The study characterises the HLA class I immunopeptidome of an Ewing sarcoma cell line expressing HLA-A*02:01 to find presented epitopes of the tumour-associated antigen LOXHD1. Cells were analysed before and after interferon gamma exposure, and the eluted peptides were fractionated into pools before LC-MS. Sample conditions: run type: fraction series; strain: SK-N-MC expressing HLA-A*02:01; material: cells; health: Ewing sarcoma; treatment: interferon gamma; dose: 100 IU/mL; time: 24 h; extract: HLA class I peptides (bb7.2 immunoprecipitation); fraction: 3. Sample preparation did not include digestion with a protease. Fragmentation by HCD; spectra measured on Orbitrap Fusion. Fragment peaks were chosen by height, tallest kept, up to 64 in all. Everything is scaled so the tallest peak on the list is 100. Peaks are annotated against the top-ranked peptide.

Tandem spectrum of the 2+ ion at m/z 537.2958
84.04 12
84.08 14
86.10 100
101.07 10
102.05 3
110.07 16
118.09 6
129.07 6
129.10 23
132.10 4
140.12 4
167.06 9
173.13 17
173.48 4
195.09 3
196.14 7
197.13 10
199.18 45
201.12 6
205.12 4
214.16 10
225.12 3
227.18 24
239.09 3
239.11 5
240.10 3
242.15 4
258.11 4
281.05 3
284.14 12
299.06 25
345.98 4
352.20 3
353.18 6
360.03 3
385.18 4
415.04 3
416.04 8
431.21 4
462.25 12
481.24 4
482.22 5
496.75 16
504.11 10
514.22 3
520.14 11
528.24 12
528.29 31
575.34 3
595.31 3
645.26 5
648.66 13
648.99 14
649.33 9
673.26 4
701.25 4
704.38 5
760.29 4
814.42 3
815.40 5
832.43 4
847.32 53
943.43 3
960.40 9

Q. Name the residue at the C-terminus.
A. Valine, V.

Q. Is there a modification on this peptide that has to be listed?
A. None.

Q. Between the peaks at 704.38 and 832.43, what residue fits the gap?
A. Difference 128.05, in line with glutamine (Q) (residue mass 128.06).

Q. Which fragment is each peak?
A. 118.09 [y1 +V], 205.12 [y2 +S], 462.25 [y4 +KE], 575.34 [y5 +I], 704.38 [y6 +E], 832.43 [y7 +Q], 242.15 [b2 +QI], 814.42 [y7-H2O], 225.12 [b2-NH3], 352.20 [b3-H2O], 353.18 [b3-NH3], 481.24 [b4-H2O], 482.22 [b4-NH3], 595.31 [b5-NH3], 101.07 [a1], 214.16 [a2], 528.29 [precursor-H2O²⁺], 84.04 [imm(E-H2O)], 84.08 [imm(K-NH3)], 86.10 [imm(L/I)], 102.05 [imm(E)]

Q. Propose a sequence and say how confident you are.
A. QIQEIKESV [99%]

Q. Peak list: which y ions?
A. y1, y2, y4, y5, y6 and y7.

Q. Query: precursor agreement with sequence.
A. By calculation the m/z is 537.2955, which means an error of +0.6 ppm.

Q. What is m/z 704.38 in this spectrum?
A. The identity of the m/z 704.38 peak is y6: the last 6 residues (EIKESV), charge 1+.

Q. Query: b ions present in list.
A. b2.